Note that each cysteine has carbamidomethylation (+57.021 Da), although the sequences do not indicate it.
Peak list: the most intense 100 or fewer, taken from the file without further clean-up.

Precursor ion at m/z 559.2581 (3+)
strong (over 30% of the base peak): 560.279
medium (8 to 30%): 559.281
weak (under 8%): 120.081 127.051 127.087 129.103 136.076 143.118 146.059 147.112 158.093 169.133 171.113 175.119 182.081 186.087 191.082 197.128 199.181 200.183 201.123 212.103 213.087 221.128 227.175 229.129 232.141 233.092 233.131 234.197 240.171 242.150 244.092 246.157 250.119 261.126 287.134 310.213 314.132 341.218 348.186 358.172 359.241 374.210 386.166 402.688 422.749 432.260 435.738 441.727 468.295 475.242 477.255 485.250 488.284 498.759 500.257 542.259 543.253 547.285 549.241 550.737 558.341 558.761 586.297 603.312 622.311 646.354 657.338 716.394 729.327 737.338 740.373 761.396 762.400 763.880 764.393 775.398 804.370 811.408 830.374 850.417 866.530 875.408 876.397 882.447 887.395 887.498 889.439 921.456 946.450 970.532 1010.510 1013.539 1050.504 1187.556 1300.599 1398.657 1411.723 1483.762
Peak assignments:
- 175.119: y1+ +R
- 475.242: y3+ +YH
- 622.311: y4+ +F
- 737.338: y5+ +D
- 850.417: y6+ +I
- 921.456: y7+ +A
- 1050.504: y8+ +E
- 1187.556: y9+ +H
- 1398.657: y11+ +PN
- 158.093: y1-NH3+
- 250.119: a2+
- 549.241: int. PNHEA
- 120.081: Imm-F
- 136.076: Imm-Y
Peptide matches:
#1 NYPNHEAIDFYHR, almost certain, 99%
Modified residues: none; Elemental formula: C76H102N22O22; Backbone bonds with an ion: 9 of 12; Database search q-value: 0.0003; Observed mass: 1674.752 Da

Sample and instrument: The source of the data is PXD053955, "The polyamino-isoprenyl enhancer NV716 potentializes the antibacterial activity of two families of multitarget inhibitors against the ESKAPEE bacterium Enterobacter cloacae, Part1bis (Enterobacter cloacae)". The material is from Enterobacter cloacae. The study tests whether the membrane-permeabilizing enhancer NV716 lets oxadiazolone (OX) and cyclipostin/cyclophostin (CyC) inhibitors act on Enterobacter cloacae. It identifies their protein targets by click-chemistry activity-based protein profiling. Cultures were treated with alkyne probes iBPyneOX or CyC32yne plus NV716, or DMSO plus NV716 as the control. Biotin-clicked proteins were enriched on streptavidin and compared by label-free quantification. Recorded for this sample: strain: ATCC 23355; material: cell lysate; extract: streptavidin enrichment of click-labelled proteins. Digestion was done with trypsin. Run on Q Exactive Plus. Fragments with a clear isotope pattern were recalculated as singly charged ions.